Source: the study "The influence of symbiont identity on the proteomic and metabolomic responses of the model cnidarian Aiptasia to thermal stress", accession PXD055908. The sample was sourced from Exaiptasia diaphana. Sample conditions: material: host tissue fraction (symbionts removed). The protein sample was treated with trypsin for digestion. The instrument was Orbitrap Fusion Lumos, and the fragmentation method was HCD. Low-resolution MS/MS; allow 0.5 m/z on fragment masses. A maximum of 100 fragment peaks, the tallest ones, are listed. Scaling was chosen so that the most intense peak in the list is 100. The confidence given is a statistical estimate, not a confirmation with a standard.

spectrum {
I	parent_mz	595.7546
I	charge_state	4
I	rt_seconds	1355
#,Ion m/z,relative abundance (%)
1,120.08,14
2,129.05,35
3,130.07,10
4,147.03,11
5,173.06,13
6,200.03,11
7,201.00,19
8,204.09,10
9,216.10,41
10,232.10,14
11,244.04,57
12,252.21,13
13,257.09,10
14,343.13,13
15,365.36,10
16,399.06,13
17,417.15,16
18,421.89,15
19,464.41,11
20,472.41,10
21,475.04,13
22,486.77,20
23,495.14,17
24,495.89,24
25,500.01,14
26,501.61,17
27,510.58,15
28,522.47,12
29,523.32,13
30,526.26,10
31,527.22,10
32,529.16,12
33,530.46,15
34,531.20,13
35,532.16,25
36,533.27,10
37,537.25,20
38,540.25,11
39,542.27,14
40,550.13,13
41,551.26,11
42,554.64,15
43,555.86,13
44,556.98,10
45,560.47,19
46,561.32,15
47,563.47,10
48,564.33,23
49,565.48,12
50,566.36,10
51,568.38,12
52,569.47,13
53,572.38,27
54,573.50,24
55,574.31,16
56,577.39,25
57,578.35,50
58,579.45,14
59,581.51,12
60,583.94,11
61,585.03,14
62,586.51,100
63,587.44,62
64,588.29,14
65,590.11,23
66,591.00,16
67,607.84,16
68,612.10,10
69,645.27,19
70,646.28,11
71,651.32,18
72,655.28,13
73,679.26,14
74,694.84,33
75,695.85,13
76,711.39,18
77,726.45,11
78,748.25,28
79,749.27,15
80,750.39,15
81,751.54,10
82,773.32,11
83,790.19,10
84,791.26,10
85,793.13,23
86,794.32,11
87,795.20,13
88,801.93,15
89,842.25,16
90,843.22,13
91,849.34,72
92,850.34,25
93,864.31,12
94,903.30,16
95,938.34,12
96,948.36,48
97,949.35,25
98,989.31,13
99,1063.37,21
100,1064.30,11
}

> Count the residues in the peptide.
21 residues long.

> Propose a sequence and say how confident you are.
NRFC[Carbamidomethyl]TNAQSSAAC[Carbamidomethyl]DANHQDGR (prob. 0.99)

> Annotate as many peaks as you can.
578.35 b4
694.84 y13^2
572.38 y10^2
651.32 y12^2 or a5
607.84 y11^2
232.10 y2
120.08 F immonium
579.45 b4 isotope
679.26 b5
475.04 y4
864.31 b7
583.94 b10^2
612.10 y5

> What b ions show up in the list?
b4, b5, b7 and b10.

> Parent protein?
Metalloendopeptidase (A0A913X2K2), residues 313 to 333.